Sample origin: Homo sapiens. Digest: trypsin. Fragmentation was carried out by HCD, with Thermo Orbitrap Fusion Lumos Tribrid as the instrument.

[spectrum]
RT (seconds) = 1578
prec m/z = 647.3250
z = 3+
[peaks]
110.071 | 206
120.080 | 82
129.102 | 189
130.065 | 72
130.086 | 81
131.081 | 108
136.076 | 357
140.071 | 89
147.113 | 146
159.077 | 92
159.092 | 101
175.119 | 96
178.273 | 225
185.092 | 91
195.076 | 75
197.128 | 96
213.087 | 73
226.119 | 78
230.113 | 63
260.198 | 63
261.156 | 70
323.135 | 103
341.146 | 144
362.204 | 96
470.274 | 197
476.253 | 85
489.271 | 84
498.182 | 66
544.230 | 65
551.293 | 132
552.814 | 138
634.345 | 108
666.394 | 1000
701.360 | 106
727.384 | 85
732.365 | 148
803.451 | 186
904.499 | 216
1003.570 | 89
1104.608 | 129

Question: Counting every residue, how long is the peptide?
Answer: 16 residues.

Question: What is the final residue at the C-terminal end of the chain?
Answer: Arginine, R.

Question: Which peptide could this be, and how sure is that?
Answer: {"ETQQWYTVTHPVPTPR": "near certain"}

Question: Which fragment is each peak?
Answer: {"175.12": "y1", "470.27": "y4", "666.39": "y6", "803.45": "y7", "904.50": "y8", "1003.57": "y9", "1104.61": "y10", "552.81": "y10^2+", "634.35": "y11^2+", "727.38": "y12^2+", "213.09": "b2-H2O", "341.15": "b3-H2O", "197.13": "PV internal", "230.11": "TQ internal", "110.07": "Imm-H", "136.08": "Imm-Y", "159.09": "Imm-W"}

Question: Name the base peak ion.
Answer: You are looking at y6 at m/z 666.394, which corresponds to the last 6 residues (PVPTPR), charge 1+.